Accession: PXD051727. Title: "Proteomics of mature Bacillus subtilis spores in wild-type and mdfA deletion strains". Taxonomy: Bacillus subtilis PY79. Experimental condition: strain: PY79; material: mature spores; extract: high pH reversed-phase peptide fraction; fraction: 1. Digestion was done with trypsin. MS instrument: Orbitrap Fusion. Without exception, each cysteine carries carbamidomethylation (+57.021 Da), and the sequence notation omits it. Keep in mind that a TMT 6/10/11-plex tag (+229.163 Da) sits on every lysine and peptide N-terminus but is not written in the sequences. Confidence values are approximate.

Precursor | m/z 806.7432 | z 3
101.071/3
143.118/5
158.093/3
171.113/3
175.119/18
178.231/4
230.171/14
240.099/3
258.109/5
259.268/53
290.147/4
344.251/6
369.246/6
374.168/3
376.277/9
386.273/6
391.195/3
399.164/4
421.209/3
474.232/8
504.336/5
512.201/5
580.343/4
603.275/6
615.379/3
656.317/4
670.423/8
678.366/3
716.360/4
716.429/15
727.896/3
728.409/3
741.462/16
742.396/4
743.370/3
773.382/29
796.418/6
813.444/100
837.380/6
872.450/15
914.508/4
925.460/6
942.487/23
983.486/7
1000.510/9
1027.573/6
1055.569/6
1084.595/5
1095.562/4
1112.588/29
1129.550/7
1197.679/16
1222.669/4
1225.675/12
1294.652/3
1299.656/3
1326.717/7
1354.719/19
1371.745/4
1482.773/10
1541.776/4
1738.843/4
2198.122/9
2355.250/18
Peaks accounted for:
175.119: y1 +R
290.147: y2 +D
391.195: y3 +T
837.380: y7
386.273: b1 +R
813.444: b5
942.487: b6 +E
1055.569: b7 +L
1112.588: b8 +G
1225.675: b9 +L
1354.719: b10 +E
1482.773: b11 +Q
158.093: y1-NH3
374.168: y3-NH3
474.232: y4-CH4SO
603.275: y5-CH4SO
716.360: y6-CH4SO
773.382: y7-CH4SO
872.450: y8-CH4SO
1000.510: y9-CH4SO
1129.550: y10-CH4SO
1299.656: y12-CH4SO
1541.776: y14-CH4SO
580.343: b3-NH3
796.418: b5-NH3
925.460: b6-NH3
1095.562: b8-NH3
1027.573: a7
1084.595: a8
1197.679: a9
1326.717: a10
143.118: internal LG-CO
171.113: internal LG
240.099: internal EQ-H2O
258.109: internal EQ
101.071: imm(Q)
230.171: intact tag
Putative peptide: RPNTDELGLEQVGIEM(ox)TDR
Match probability: 0.99
Calculated monoisotopic mass: 2417.2059 Da | Mass error: +0.8 ppm | Intensity explained: 66% | Backbone bonds with an ion: 12 of 18 | Stretches of unproven order: P2-D5, G13-M16